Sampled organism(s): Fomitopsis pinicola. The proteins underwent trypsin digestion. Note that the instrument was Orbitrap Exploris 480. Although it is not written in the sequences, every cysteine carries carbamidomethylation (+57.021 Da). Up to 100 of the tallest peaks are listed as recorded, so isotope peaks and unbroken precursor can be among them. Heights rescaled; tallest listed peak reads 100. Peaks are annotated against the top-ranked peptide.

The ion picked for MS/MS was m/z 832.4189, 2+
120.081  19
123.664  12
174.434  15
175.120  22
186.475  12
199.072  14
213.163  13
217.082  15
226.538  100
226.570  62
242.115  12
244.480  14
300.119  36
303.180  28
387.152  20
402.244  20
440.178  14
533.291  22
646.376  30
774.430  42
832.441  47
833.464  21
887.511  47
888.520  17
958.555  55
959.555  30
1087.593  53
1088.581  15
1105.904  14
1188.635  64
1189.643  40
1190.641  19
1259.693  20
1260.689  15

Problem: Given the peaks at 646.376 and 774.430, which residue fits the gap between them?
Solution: They sit 128.054 apart, and that matches glutamine (Q) (residue mass 128.059).

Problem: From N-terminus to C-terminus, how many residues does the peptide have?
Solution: It contains 15 residues.

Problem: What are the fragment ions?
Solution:
y1+	175.120
b2-H2O+	199.072
b2+	217.082
b3-H2O+	300.119
y2+	303.180
b4-H2O+	387.152
y3+	402.244
y4+	533.291
y5+	646.376
y6+	774.430
y7+	887.511
y7+ isotope	888.520
y8+	958.555
y8+ isotope	959.555
y9+	1087.593
y10+	1188.635
y10+ isotope	1189.643
y10+ 2nd isotope	1190.641
y11+	1259.693
y11+ isotope	1260.689

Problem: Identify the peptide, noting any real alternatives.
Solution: DTTSATEALQLMVQR
How sure: 99%